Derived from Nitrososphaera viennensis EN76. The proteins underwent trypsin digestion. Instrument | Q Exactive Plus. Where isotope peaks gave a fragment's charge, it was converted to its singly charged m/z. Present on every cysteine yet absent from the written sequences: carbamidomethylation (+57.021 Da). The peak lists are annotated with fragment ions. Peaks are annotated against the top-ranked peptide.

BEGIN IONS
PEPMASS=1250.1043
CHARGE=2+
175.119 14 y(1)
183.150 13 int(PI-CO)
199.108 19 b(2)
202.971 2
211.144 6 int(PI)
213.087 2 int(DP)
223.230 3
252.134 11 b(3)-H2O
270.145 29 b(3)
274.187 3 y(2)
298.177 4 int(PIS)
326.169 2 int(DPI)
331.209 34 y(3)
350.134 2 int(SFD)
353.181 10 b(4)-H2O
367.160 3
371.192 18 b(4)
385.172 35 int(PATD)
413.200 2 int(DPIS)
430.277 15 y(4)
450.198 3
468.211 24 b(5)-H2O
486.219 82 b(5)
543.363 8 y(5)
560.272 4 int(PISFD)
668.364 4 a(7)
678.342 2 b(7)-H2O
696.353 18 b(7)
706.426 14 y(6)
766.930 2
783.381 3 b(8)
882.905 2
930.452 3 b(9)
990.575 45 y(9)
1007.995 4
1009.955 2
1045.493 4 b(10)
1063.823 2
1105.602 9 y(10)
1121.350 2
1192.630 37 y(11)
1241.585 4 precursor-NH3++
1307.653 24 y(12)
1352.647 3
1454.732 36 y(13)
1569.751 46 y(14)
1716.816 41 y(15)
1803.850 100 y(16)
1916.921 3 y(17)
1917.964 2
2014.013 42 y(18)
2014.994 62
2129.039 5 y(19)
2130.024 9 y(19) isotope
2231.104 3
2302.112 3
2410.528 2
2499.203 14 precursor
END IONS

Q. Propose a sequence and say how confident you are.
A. {"TPATDPISFDFDSDGNIYLVGVR": "99%"}

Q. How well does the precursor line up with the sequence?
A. Theoretical m/z = 1250.1055, thus error = -1.0 ppm.